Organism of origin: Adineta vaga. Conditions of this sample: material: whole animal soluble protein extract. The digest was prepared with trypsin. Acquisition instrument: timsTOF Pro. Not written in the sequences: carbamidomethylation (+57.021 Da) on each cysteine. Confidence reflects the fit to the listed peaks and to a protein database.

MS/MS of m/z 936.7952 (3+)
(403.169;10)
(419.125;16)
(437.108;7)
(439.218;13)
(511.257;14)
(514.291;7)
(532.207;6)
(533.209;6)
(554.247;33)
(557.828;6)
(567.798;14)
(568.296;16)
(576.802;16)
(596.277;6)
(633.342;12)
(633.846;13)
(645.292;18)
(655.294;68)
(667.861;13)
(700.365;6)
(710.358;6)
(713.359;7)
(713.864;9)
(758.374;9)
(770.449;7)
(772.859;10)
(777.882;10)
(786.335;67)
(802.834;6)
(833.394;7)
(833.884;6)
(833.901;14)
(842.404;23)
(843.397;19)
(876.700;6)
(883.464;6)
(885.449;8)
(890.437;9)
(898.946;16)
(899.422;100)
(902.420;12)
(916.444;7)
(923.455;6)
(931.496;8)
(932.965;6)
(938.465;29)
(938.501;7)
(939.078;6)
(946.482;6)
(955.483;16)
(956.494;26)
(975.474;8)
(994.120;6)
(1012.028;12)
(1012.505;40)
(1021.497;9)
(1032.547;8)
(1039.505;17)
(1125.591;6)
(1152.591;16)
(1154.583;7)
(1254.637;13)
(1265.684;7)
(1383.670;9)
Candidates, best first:
  DSFKPSYLTLLCEELLLMTDYEK - low
  DSFKPSYLTLICEELLLMTDYEK - low
The sequence fits with Ile and with Leu.
Measured neutral mass: 2807.364 Da
Explained peaks for the leading candidate:
403.169,LCE internal
419.125,CEE internal
439.218,y3
511.257,b9-H2O++
532.207,LCEE internal
554.247,y4
567.798,b10-H2O++
568.296,b10-NH3++
576.802,b10++
633.342,b11++
633.846,b11++ isotope
645.292,b6-NH3
655.294,y5
713.359,b12++
713.864,b12++ isotope
777.882,b13++
786.335,y6
833.394,b14-H2O++
833.884,b14-NH3++
842.404,b14++
885.449,y14++
890.437,b15-NH3++
898.946,b15++
899.422,y7
938.465,b8
946.482,b16-H2O++
955.483,b16++
1012.028,b17++
1012.505,y8
1021.497,b9-H2O
1039.505,b9
1125.591,y9
1152.591,b10
1254.637,y10
1265.684,b11
1383.670,y11